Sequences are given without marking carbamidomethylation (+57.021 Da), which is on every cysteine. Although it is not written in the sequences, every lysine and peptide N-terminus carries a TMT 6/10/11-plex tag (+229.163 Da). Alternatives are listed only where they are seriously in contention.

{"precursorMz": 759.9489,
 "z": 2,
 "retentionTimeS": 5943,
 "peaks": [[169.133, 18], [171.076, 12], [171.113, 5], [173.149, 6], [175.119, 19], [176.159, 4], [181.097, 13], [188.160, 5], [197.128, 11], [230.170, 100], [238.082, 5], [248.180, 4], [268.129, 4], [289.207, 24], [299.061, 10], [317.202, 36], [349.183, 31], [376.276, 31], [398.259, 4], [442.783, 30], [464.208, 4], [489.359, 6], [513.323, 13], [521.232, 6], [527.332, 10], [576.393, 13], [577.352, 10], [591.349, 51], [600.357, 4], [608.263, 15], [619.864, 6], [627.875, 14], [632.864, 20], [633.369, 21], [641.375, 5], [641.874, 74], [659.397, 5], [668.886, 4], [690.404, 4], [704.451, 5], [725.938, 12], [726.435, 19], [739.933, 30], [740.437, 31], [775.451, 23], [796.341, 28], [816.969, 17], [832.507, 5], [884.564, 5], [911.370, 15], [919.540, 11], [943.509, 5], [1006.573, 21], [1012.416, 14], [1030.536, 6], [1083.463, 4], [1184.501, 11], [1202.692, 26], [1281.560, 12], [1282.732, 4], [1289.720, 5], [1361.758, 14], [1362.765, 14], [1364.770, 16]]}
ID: SPVSSQQSLK
Match confidence: almost certain
Elemental formula: C60[13C]8H117N15[15N]2O21
Monoisotopic mass: 1517.8819 Da
Cleavages seen: 8 of 9
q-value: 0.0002
Source protein: GRIP and coiled-coil domain-containing protein 2 (GCC2, Q8IWJ2)
Position in protein: 1483-1492
Taxon: Homo sapiens
Neutral mass: 1517.883 Da
Residues the ladder does not order: P2-V3
Peak identities: intact tag 230.170; a1 289.207; b1 317.202; y1 376.276; y2 489.359; b3 513.323; y3 576.393; b4 600.357; y4 704.451; y5 832.507; y6 919.540; b7 943.509; y7 1006.573; b8 1030.536; y9 1202.692

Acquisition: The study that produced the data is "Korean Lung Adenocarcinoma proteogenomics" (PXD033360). The sample under study is from Homo sapiens. The sample: material: lung tissue; clinical group: never-smoker lung adenocarcinoma without EGFR or ALK alteration; extract: tryptic peptides, high-pH reversed-phase fraction, global proteome; fraction: 4. Protease: trypsin. The spectra come from Q Exactive, and fragmentation was by HCD.